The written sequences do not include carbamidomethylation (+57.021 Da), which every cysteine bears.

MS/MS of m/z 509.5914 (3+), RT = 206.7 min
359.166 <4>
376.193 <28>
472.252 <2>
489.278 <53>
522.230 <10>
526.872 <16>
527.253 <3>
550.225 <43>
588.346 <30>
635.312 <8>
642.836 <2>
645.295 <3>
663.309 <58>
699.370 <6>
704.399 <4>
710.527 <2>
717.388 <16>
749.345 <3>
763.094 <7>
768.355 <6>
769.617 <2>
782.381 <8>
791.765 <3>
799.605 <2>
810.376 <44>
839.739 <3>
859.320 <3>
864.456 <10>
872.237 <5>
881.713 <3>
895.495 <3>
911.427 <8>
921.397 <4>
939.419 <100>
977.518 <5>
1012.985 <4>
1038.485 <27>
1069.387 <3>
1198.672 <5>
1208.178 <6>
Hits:
* [Gln->pyro-Glu]-QTAEHLFEVINSR: secure
Molecular formula: C67H103N19O22; Mass error: -0.1 ppm
Peak identities: 376.193 is y3, 489.278 is y4, 588.346 is y5, 717.388 is y6, 864.456 is y7, 550.225 is b5, 663.309 is b6, 810.376 is b7, 939.419 is b8, 1038.485 is b9, 359.166 is y3-NH3, 472.252 is y4-NH3, 645.295 is b6-H2O, 522.230 is a5, 635.312 is a6, 782.381 is a7, 911.427 is a8

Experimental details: The sample under study is from Physcomitrium patens. The digest was prepared with trypsin. The mass spectrometer used for acquisition was LTQ Orbitrap Velos.